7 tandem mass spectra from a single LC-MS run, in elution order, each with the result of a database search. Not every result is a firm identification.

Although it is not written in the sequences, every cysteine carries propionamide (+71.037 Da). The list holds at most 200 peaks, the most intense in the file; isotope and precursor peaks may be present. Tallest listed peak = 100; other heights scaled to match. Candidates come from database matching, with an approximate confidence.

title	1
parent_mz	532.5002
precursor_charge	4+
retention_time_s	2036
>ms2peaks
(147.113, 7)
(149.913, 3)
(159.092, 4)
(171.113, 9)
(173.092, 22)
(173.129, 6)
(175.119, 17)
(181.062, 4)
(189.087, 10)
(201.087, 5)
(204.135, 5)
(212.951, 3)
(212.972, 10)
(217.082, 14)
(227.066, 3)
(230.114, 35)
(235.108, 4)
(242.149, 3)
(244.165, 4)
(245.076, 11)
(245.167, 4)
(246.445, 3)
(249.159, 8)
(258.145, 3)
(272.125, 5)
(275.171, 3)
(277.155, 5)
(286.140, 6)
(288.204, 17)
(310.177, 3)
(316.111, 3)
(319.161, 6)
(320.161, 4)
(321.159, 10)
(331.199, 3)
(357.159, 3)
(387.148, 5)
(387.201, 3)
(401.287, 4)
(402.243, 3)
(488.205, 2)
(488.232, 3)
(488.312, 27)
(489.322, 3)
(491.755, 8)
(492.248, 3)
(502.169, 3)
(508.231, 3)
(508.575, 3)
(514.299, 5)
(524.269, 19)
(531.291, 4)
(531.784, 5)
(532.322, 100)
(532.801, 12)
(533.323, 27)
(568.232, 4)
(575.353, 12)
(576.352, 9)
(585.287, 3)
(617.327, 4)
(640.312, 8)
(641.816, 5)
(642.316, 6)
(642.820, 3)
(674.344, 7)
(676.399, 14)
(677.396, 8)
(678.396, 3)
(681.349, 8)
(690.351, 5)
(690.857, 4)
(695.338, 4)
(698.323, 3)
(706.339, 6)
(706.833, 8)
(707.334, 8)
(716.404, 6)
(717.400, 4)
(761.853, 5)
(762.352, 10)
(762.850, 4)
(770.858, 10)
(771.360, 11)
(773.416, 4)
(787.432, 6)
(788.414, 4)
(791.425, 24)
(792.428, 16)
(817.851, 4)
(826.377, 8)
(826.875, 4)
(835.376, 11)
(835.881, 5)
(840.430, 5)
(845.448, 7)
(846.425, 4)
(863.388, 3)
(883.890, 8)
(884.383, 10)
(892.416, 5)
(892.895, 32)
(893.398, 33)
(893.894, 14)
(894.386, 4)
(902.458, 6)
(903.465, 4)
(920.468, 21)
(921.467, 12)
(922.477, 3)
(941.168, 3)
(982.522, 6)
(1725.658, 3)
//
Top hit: TAGIDEQEN[Deamidated]WHEGKENIR
Certainty: tentative, 45%
Runners-up: TAGIDEQ[Deamidated]ENWHEGKENIR (tentative, 40%)
Same sequence; the site is what is uncertain.
Peak labels for the first candidate:
159.092 → W immonium
173.092 → b2
175.119 → y1
230.114 → b3
242.149 → int. AGI
286.140 → int. GID
288.204 → y2
387.148 → int. EQE
402.243 → y3
491.755 → y8 2+
642.316 → y10 2+
642.820 → y10 2+ isotope
698.323 → y11-NH3 2+
706.833 → y11 2+
707.334 → y11 2+ isotope
716.404 → y6
761.853 → y12-H2O 2+
762.352 → y12-NH3 2+
762.850 → y12-NH3 2+ isotope
770.858 → y12 2+
771.360 → y12 2+ isotope
826.377 → y13-H2O 2+
826.875 → y13-H2O 2+ isotope
835.376 → y13 2+
835.881 → y13 2+ isotope
845.448 → y7
883.890 → y14-H2O 2+
884.383 → y14-NH3 2+
892.895 → y14 2+
893.398 → y14 2+ isotope
893.894 → y14 2+ 2nd isotope

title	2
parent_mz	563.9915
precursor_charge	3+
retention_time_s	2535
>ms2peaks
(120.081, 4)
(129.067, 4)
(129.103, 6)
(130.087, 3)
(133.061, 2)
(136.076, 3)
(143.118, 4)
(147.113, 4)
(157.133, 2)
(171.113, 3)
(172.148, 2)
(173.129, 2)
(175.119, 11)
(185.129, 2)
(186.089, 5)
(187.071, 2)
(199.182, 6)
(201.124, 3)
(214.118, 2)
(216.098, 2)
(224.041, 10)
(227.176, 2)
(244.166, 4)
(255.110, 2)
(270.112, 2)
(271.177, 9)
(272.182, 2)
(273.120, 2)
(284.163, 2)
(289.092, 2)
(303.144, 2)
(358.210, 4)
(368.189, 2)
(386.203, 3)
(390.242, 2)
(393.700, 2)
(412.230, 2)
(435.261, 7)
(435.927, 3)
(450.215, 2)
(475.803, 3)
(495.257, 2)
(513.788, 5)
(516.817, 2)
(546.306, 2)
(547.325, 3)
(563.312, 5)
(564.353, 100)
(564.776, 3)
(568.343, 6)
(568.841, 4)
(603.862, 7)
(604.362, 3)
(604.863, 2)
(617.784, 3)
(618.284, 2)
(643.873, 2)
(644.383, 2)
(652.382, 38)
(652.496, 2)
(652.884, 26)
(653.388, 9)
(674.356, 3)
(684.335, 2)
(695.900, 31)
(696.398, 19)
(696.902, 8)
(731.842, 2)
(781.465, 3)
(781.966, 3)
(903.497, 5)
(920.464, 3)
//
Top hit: GAGLSPAGQAQPLRPLR with an M+1 precursor
Certainty: firm, 99%
Runners-up: none close
Modifications: none
Calculated mass: 1687.9482 Da
Order not fixed by the main ion series: G1-A2, G8-Q9, A10-L13, R14-L16
Peak labels:
129.067 → b2
143.118 → int. GL-CO
171.113 → int. GL
173.129 → int. LS-CO
175.119 → y1
186.089 → b3
201.124 → int. LS
271.177 → y4 2+
358.210 → a5
368.189 → b5-H2O
386.203 → b5
475.803 → y8 2+
568.343 → y10 2+
568.841 → y10 2+ isotope
603.862 → y11 2+
604.362 → y11 2+ isotope
604.863 → y11 2+ 2nd isotope
643.873 → y12-NH3 2+
652.382 → y12 2+
652.884 → y12 2+ isotope
653.388 → y12 2+ 2nd isotope
695.900 → y13 2+
696.398 → y13 2+ isotope
696.902 → y13 2+ 2nd isotope
920.464 → b11-H2O

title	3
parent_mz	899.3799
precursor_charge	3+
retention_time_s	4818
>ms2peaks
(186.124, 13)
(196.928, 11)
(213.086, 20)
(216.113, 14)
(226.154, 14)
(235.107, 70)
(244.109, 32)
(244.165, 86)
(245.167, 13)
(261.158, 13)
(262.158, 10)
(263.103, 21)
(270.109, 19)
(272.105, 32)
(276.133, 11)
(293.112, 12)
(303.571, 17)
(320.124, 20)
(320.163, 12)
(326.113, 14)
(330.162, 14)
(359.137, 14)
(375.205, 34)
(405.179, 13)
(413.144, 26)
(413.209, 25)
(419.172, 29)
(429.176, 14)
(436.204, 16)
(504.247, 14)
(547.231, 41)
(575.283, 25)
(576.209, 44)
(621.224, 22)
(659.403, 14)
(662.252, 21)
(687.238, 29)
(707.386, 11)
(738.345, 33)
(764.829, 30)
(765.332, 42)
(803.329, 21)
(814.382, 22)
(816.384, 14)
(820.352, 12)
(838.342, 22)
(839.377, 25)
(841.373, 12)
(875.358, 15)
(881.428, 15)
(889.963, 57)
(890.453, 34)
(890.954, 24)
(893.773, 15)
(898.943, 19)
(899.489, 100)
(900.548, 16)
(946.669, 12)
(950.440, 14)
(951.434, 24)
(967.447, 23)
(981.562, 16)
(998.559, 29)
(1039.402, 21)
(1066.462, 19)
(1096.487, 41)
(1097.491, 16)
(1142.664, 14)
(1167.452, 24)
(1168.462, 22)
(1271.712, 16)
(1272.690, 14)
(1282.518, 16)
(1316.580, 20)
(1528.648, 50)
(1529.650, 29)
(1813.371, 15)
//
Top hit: DFGWDPCFQPDGYEQTYAEMPK with an M+1 precursor
Certainty: firm, 99%
Runners-up: none close
Modifications: only the fixed ones
Calculated mass: 2694.1043 Da
Order not fixed by the main ion series: D1-F2, W4-D5, P6-F8, P10-D11, G12-Y13, P21-K22
Peak labels:
226.154 → y2-H2O
235.107 → a2
244.165 → y2
245.167 → y2 isotope
263.103 → b2
270.109 → int. PDG
320.124 → b3
375.205 → y3
419.172 → int. PCF
429.176 → int. AEMP
504.247 → y4
547.231 → int. PCFQ
575.283 → y5
621.224 → b5
738.345 → y6
764.829 → y13 2+
765.332 → y13 2+ isotope
820.352 → y14-NH3 2+
839.377 → y7
950.440 → y8-NH3
967.447 → y8
1039.402 → b8
1096.487 → y9
1097.491 → y9 isotope
1167.452 → b9
1168.462 → b9 isotope
1316.580 → y11
1528.648 → y13
1529.650 → y13 isotope

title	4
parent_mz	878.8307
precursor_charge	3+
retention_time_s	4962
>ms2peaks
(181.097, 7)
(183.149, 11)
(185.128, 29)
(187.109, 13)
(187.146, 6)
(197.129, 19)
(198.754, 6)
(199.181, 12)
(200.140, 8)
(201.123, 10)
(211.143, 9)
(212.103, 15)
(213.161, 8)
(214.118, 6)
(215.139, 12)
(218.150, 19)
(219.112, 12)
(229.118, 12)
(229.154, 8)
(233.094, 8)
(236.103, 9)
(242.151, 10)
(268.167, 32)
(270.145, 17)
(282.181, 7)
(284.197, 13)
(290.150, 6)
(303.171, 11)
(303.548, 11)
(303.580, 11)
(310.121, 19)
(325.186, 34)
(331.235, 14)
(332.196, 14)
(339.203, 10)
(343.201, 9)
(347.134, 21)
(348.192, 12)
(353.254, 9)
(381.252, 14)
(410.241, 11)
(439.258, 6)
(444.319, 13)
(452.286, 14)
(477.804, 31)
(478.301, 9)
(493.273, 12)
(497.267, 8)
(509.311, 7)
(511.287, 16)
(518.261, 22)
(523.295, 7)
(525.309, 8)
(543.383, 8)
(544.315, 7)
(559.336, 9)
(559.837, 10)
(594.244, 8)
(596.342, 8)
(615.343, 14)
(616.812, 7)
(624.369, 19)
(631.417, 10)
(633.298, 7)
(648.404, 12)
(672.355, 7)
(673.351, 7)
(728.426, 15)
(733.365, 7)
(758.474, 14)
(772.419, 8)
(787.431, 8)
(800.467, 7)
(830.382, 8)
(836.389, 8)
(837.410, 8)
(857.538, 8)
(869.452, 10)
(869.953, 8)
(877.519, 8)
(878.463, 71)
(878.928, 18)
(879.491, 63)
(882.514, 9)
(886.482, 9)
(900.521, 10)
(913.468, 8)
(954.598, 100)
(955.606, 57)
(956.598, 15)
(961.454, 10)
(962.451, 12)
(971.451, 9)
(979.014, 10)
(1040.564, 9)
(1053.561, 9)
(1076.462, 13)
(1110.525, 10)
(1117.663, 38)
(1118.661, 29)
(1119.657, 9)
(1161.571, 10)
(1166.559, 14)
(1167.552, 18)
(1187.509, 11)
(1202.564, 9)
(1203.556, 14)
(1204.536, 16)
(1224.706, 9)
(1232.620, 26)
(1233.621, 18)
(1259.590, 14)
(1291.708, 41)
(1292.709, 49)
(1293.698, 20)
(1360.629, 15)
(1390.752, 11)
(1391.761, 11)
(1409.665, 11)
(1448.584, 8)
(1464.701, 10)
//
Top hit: IAYPLGLATLGATVCYPVQSVIIAK with an M+2 precursor
Certainty: firm, 99%
Runners-up: none close
Modifications: only the fixed ones
Calculated mass: 2631.4710 Da
Order not fixed by the main ion series: I1-A2, P4-G6, A8-T9, L10-T13, Q19-S20, A24-K25
Peak labels:
185.128 → b2
200.140 → y2-H2O
201.123 → y2-NH3
218.150 → y2
242.151 → int. GLA
268.167 → int. PLG
284.197 → int. LGL
325.186 → int. PVQ
331.235 → y3
348.192 → b3
381.252 → int. PLGL
444.319 → y4
452.286 → int. PLGLA
477.804 → y9 2+
511.287 → int. PVQSV
543.383 → y5
559.336 → y10 2+
559.837 → y10 2+ isotope
615.343 → b6
624.369 → int. PVQSVI
728.426 → b7
758.474 → y7
857.538 → y8
882.514 → b9-H2O
900.521 → b9
954.598 → y9
955.606 → y9 isotope
1117.663 → y10
1118.661 → y10 isotope
1119.657 → y10 2nd isotope
1291.708 → y11
1292.709 → y11 isotope
1390.752 → y12
1391.761 → y12 isotope

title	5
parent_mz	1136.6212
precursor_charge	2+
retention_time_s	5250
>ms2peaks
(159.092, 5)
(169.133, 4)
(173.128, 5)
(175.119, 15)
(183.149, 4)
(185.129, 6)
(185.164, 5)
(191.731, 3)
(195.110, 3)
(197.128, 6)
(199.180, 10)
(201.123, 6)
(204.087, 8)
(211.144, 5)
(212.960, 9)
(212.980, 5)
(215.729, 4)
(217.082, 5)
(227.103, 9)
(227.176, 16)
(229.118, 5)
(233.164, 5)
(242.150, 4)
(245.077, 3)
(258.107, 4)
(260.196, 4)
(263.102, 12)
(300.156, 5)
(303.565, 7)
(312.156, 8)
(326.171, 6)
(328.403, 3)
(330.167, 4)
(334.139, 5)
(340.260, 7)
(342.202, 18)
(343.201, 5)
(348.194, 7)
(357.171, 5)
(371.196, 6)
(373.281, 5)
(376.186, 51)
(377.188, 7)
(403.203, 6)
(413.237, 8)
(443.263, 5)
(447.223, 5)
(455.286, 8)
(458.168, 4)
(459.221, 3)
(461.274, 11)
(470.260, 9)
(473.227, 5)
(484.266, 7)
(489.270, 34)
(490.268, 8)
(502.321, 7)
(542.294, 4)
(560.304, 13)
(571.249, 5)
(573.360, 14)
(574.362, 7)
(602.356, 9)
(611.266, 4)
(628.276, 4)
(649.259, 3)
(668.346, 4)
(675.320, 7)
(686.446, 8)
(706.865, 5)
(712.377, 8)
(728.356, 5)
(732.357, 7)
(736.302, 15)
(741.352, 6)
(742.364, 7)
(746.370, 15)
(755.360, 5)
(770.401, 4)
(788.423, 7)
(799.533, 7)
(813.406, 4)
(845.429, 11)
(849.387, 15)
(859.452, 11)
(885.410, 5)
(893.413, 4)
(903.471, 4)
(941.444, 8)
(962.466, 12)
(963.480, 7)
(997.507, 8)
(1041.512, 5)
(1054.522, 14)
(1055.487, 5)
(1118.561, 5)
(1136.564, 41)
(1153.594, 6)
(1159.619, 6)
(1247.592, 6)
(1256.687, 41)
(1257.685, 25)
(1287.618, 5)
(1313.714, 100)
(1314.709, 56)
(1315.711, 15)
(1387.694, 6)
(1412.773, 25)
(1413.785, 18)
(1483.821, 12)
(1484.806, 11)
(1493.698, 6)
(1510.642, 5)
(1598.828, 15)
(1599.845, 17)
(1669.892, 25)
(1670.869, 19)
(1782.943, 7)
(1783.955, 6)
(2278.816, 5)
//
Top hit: FDILIADAVGPCGELLAELLK with an M+1 precursor
Certainty: firm, 99%
Runners-up: none close
Modifications: only the fixed ones
Calculated mass: 2270.2232 Da
Order not fixed by the main ion series: F1-D2, C12-E14, L20-K21
Peak labels:
185.129 → int. IA
199.180 → int. IL-CO
201.123 → int. DI-CO
227.176 → int. IL
229.118 → int. DI
258.107 → int. ADA
260.196 → y2
263.102 → b2
300.156 → int. IAD
340.260 → int. ILI
342.202 → int. DIL
348.194 → a3
373.281 → y3
376.186 → b3
377.188 → b3 isotope
413.237 → int. LIAD
455.286 → int. DILI
458.168 → int. PCGE
461.274 → a4
489.270 → b4
502.321 → y4
571.249 → int. PCGEL
573.360 → y5
574.362 → a5
602.356 → b5
686.446 → y6
770.401 → b7-H2O
788.423 → b7
799.533 → y7
859.452 → b8
1159.619 → y10
1256.687 → y11
1257.685 → y11 isotope
1313.714 → y12
1314.709 → y12 isotope
1315.711 → y12 2nd isotope
1412.773 → y13
1413.785 → y13 isotope
1483.821 → y14
1598.828 → y15
1599.845 → y15 isotope
1669.892 → y16
1782.943 → y17
1783.955 → y17 isotope

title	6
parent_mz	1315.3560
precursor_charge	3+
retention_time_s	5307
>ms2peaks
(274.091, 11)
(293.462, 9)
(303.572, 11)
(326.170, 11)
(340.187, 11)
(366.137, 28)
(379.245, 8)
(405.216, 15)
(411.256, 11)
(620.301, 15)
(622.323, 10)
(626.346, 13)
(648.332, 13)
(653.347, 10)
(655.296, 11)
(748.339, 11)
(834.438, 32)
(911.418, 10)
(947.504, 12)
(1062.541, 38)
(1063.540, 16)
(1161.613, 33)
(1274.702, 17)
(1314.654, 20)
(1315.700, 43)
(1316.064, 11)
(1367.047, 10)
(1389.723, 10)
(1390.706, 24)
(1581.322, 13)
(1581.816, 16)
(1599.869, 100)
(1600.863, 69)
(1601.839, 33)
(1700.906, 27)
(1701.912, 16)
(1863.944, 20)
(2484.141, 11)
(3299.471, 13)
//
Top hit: YIQSQYGASVSAKPELPLFYTPIDLVDISVEMAGLK with an M+1 precursor
Certainty: good, 90%
Runners-up: none close
Modifications: none
Calculated mass: 3942.0376 Da
Order not fixed by the main ion series: Y1-Q3, S4-Q5, Y6-A8, S9-F19, P22-I23, S29-V30, E31-K36
Peak labels:
326.170 → int. PID
340.187 → int. PEL
405.216 → b3
620.301 → b5
622.323 → int. PLFYT
648.332 → y6
653.347 → int. PIDLVD
834.438 → y8
911.418 → b8
947.504 → y9
1062.541 → y10
1063.540 → y10 isotope
1161.613 → y11
1274.702 → y12
1389.723 → y13
1599.869 → y15
1600.863 → y15 isotope
1700.906 → y16
1701.912 → y16 isotope
1863.944 → y17

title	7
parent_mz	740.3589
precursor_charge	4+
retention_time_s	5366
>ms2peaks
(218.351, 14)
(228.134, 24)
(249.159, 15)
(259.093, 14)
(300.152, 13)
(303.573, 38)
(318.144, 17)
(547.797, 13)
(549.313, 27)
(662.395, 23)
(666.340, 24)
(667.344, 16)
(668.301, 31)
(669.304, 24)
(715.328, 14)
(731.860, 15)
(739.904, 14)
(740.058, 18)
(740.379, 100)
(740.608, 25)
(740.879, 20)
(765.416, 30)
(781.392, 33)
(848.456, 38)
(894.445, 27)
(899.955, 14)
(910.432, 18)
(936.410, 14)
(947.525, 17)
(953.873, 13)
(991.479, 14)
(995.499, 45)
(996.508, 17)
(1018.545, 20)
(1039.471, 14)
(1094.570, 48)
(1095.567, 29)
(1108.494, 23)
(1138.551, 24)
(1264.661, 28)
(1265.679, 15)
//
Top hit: MPDGPVALEESYSAVM[Oxidation]GIVTEVEQYVK with an M+1 precursor
Certainty: good, 90%
Runners-up: none close
Modifications: oxidation on M16
Calculated mass: 2956.4086 Da
Order not fixed by the main ion series: M1-A7, S11-M16, G17-I18, E23-K27
Peak labels:
259.093 → int. EE
547.797 → y9 2+
666.340 → y5
667.344 → y5 isotope
668.301 → b7
669.304 → b7 isotope
765.416 → y6
781.392 → b8
894.445 → y7
910.432 → b9
995.499 → y8
996.508 → y8 isotope
1039.471 → b10
1094.570 → y9
1095.567 → y9 isotope
1108.494 → b11-H2O
1264.661 → y11

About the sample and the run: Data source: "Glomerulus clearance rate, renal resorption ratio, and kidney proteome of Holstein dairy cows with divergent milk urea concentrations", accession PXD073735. Taxonomy: Bos taurus. Recorded for this sample: strain: German Holstein; material: kidney cortex and medulla; medium: total mixed ration, 15% crude protein. Proteins were proteolysed with trypsin. The data come from Q Exactive HF.